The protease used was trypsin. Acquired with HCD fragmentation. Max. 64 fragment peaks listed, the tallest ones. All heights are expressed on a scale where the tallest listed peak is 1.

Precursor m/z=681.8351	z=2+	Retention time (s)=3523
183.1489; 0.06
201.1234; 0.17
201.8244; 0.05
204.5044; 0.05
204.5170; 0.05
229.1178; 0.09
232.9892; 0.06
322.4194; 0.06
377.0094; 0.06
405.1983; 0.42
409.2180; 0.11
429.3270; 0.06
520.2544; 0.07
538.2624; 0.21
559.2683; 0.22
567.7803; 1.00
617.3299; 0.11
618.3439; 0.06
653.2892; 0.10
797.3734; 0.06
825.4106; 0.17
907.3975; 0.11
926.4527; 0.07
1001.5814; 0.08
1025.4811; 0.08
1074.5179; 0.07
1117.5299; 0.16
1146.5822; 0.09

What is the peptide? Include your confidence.
VEPLDRDEAYR
Confidence: 99%

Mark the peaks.
mz,ion
201.1234,a2
229.1178,b2
405.1983,y6²⁺
409.2180,y3
520.2544,y4-H2O
538.2624,y4
559.2683,y9-NH3²⁺
567.7803,y9²⁺
653.2892,y5
825.4106,b7
907.3975,y7-NH3
1025.4811,b9
1117.5299,y9-NH3

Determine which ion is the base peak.
That peak, m/z 567.7803, is y9²⁺: the last 9 residues (PLDRDEAYR), charge 2+.

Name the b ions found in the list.
b2, b7 and b9.

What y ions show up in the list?
y3, y4, y5, y6 and y9.

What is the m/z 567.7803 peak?
It is y9²⁺ at m/z 567.7803: the last 9 residues (PLDRDEAYR), charge 2+.